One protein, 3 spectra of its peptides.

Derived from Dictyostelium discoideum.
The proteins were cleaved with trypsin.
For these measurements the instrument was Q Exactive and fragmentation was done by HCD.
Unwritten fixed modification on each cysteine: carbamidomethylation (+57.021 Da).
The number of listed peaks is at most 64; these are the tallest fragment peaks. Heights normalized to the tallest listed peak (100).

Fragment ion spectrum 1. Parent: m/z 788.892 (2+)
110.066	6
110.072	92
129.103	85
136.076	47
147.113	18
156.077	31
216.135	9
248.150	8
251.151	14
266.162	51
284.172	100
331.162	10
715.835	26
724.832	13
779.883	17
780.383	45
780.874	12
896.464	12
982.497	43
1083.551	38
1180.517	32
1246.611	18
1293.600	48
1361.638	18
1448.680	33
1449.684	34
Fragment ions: 284.172 = y2, 110.072 = imm. H, 129.103 = y1-H2O, 266.162 = y2-H2O, 1293.600 = b11, 136.076 = imm. Y, 982.497 = y8, 1083.551 = y9, 1449.684 = y12 iso1, 1448.680 = y12, 1180.517 = b10, 715.835 = b12++, 147.113 = y1, 1246.611 = y10, 1361.638 = y11, 779.883 = precursor-H2O++, 251.151 = IH internal, 724.832 = y12++, 331.162 = b3, 216.135 = b2
Proposed peptide: KSDYTSFSTYIHK, confident, 99%

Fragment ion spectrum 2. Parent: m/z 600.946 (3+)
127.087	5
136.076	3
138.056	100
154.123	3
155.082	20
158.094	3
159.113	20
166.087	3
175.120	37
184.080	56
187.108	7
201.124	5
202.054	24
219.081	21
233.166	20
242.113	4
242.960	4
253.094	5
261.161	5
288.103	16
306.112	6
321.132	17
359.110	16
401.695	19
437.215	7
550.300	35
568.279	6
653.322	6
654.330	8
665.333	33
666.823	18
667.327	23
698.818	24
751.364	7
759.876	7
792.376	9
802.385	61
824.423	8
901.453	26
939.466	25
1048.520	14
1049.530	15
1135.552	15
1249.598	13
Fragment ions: 802.385 = y6, 175.120 = y1, 550.300 = y4, 665.333 = y5, 901.453 = y7, 698.818 = y11++, 667.327 = y11-CH4SO++ iso1, 219.081 = b2, 233.166 = IF-CO internal, 155.082 = b2-CH4SO, 159.113 = SV-CO internal, 401.695 = y6++, 666.823 = y11-CH4SO++, 288.103 = b3-H2O, 1135.552 = y9, 1049.530 = y8 iso1, 1048.520 = y8, 1249.598 = y10, 187.108 = SV internal, 437.215 = y3, 568.279 = y9++, 306.112 = b3, 253.094 = HD internal, 261.161 = IF internal, 242.113 = b3-CH4SO, 158.094 = y1-NH3
Proposed peptide: AM(ox)SVM(ox)NSFVHDIFDR, confident, 99%

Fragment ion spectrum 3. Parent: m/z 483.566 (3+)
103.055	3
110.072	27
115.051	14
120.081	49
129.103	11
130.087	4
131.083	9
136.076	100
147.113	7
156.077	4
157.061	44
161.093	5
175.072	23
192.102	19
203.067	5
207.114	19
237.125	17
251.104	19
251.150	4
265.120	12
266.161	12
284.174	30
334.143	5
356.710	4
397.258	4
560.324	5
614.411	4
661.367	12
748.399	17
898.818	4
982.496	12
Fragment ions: 136.076 = imm. Y, 120.081 = imm. F, 284.174 = y2, 110.072 = imm. H, 175.072 = a2, 237.125 = YT-CO internal, 748.399 = y6, 266.161 = y2-H2O, 661.367 = y5, 982.496 = y8, 265.120 = YT internal, 129.103 = y1-H2O, 147.113 = y1, 203.067 = b2, 560.324 = y4, 251.150 = IH internal, 130.087 = y1-NH3, 397.258 = y3
Proposed peptide: SDYTSFSTYIHK, confident, 99%

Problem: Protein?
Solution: Histone H2B.v3 (H2Bv3, Q54LP8).

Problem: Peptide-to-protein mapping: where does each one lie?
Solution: KSDYTSFSTYIHK (45-57), SDYTSFSTYIHK (46-57), AMSVMNSFVHDIFDR (84-98).

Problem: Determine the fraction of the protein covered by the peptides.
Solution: In residues: 28 of 154, or 18%.